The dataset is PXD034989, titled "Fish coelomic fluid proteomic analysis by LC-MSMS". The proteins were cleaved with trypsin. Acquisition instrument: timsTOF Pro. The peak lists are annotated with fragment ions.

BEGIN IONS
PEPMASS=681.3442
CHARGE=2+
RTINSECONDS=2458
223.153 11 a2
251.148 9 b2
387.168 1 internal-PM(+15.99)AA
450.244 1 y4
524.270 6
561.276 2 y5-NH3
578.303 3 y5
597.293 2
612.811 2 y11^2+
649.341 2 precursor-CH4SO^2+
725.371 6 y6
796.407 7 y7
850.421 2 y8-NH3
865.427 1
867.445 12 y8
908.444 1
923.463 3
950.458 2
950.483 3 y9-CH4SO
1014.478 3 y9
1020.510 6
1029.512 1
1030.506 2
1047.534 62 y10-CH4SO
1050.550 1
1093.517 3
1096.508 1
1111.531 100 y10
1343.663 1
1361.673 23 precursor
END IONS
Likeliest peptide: HIPM(+15.99)AAFQAGFR (confidence 0.99)
Theoretical neutral mass: 1360.6710 Da
Precursor error: +2.1 ppm
Cleavages seen: 8 of 11
Measured neutral mass: 1360.674 Da